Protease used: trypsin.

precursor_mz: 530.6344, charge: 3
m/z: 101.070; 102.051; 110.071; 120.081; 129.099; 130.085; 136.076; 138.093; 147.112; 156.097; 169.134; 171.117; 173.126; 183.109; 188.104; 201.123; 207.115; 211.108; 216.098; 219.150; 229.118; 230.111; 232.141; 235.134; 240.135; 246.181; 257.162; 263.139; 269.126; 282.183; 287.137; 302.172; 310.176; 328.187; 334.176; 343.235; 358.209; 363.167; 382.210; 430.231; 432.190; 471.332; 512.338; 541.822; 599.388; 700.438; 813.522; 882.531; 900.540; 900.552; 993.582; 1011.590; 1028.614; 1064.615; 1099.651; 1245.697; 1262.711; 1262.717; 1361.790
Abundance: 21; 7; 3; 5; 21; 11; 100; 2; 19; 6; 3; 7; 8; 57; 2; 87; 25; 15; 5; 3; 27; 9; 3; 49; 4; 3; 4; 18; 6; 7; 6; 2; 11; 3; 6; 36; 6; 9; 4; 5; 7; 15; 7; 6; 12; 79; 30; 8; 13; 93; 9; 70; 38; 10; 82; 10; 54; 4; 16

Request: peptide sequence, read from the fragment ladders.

The precursor appears at m/z 530.6344 with charge 3+; its neutral mass is 1588.881 Da.

y ladder, read from the C-terminal end, beginning with water plus a proton (19.018):
y1 147.112: +128.094 = K
y2 246.181: +99.069 = V
y3 343.235: +97.054 = P
y4 471.332: +128.097 = K
y5 599.388: +128.056 = Q
y6 700.438: +101.050 = T
y7 813.522: +113.084 = L/I
y8 900.552: +87.030 = S
y9 1028.614: +128.062 = Q
y10 1099.651: +71.037 = A
y11 1262.711: +163.060 = Y
y12 1361.790: +99.079 = V
Subtracting the last y ion from MH+: 228.10 = a mass that would fit D + L/I, or E + V, or M + P, or N + N

b ions, from the N-terminus, starting at a proton (1.007):
b2 229.118: +228.111 = a mass that would fit D + L/I, or E + V, or M + P
b3 328.187: +99.069 = V

So far the sequence reads <228.111>VYAQSLTQKPVK, with masses in place of the unread parts. Read L as L or I.

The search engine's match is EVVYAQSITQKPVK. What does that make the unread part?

The gap of 228.111 is EV, calculated 228.111.
Calculated mass 1588.882 Da; observed 1588.881 Da.

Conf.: 0.99
Fragment assignments: imm(Q) at 101.07 | y1-NH3 at 130.09 | imm(Y) at 136.08 | y1 at 147.11 | int QS-CO at 188.10 | a2 at 201.12 | b2-H2O at 211.11 | int QS at 216.10 | b2 at 229.12 | y2 at 246.18 | int QK at 257.16 | int VY at 263.14 | int AQS-H2O at 269.13 | int AQS at 287.14 | int SIT at 302.17 | b3-H2O at 310.18 | b3 at 328.19 | int VYA at 334.18 | y3 at 343.24 | int TQK at 358.21 | int YAQ at 363.17 | int QSIT at 430.23 | y4 at 471.33 | y10-NH3^2 at 541.82 | y5 at 599.39 | y6 at 700.44 | y7 at 813.52 | y8-H2O at 882.53 | y8 at 900.55 | y9-NH3 at 1011.59 | y9 at 1028.61 | y10 at 1099.65 | y11-NH3 at 1245.70 | y11 at 1262.71 | y12 at 1361.79